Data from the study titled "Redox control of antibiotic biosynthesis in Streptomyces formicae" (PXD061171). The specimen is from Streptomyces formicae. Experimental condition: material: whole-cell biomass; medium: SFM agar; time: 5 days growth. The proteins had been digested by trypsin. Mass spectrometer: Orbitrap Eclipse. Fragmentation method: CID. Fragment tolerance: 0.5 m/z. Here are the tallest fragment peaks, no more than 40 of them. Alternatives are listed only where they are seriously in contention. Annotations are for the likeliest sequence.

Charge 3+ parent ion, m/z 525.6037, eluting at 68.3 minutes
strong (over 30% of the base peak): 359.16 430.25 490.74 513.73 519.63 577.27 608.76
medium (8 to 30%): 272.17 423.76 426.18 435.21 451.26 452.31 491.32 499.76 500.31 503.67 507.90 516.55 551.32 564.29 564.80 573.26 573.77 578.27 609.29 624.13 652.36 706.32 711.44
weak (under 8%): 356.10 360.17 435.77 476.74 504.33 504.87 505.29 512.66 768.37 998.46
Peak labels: 272.17 (y2 +PR); 359.16 (y3 +S); 430.25 (y4 +A); 577.27 (y5 +F); 706.32 (y6 +E); 512.66 (y9(2+) +C(+57.02)GT); 551.32 (b2 +(+304.21)-FV); 711.44 (b3 +C(+57.02)); 768.37 (b4 +G); 435.21 (b5(2+) +T); 998.46 (b6 +E); 499.76 (b6(2+)); 573.26 (b7(2+) +F); 608.76 (b8(2+) +A); 652.36 (b9(2+) +S); 423.76 (y8-H2O(2+)); 503.67 (y9-H2O(2+)); 426.18 (b5-H2O(2+)); 490.74 (b6-H2O(2+)); 564.29 (b7-H2O(2+)); 519.63 (p-H2O(3+)); 360.17 (y3 isotope); 578.27 (y5 isotope)
Ranking:
* (+304.21)-FVC(+57.02)GTEFASPR (very high)
Molecular formula: C64[13C]7H108N16[15N]2O20S
Theoretical neutral mass: 1573.7884 Da
Intensity explained: 74%
Bonds covered: 8 of 10
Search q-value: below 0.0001
From protein: Oxidoreductase (KY5_4724, A0A291QDQ1)
Position in protein: 380-390
Precursor neutral mass: 1573.789 Da
Order not fixed by the main ion series: F1-V2, P10-R11